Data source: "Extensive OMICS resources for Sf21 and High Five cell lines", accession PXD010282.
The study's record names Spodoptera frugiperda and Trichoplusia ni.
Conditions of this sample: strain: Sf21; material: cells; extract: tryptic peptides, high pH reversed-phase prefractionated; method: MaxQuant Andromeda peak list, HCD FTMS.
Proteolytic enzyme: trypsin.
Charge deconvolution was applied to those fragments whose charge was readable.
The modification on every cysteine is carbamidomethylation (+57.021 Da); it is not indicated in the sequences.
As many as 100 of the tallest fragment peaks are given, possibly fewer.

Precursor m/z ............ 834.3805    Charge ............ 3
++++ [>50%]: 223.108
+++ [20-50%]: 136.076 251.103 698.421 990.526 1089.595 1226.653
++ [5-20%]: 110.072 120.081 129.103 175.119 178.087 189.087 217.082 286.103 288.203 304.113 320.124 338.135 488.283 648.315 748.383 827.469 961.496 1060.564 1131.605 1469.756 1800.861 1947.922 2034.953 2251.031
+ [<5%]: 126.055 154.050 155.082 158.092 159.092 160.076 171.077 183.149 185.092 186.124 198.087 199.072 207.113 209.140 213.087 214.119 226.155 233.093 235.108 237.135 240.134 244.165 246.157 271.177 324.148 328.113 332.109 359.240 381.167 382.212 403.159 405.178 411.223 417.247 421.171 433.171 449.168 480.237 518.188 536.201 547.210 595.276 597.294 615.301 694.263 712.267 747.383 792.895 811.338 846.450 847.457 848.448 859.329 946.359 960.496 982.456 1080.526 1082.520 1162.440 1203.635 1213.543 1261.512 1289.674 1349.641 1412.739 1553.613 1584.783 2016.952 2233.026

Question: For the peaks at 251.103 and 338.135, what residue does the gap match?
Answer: The peaks are 87.032 apart, matching serine (S) with residue mass 87.032.

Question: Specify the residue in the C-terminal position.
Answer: Arginine [R].

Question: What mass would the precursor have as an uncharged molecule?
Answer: The calculation (m/z − 1.00728) × 3 returns 2500.120 Da.

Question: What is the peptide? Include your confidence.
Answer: SYSESFSEDGWHVYEPIAELR
P(correct): 99%

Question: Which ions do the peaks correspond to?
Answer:
- 110.072: H immonium
- 120.081: F immonium
- 136.076: Y immonium
- 158.092: y1-NH3+
- 159.092: W immonium
- 175.119: y1+
- 189.087: int(SE-CO)
- 199.072: int(SE-H2O)
- 207.113: int(SF-CO)
- 209.140: int(HV-CO)
- 217.082: int(SE)
- 223.108: a2+
- 233.093: b2-H2O+
- 235.108: int(SF)
- 237.135: int(HV)
- 251.103: b2+
- 271.177: y2-NH3+
- 286.103: int(SES-H2O)
- 288.203: y2+
- 304.113: int(SES)
- 320.124: b3-H2O+
- 324.148: int(WH)
- 332.109: int(SED)
- 338.135: b3+
- 381.167: int(GWH)
- 411.223: int(EPIA)
- 417.247: y3+
- 449.168: b4-H2O+
- 480.237: int(GWHV)
- 488.283: y4+
- 536.201: b5-H2O+
- 698.421: y6+
- 792.895: y13++
- 827.469: y7+
- 990.526: y8+
- 1089.595: y9+
- 1226.653: y10+
- 1412.739: y11+
- 1469.756: y12+
- 1584.783: y13+
- 1800.861: y15+
- 1947.922: y16+
- 2016.952: y17-H2O+
- 2034.953: y17+
- 2233.026: y19-H2O+
- 2251.031: y19+

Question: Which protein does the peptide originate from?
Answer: phosphatidylinositol-3,5-bisphosphate 3-phosphatase (LOC118262807, A0A2H1WKH1, Spodoptera frugiperda), residues 170 to 190.

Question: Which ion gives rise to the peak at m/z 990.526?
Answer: Peak at m/z 990.526, assigned y8+: the last 8 residues (YEPIAELR), charge 1+.

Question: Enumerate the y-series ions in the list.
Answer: y1, y2, y3, y4, y6, y7, y8, y9, y10, y11, y12, y13, y15, y16, y17 and y19.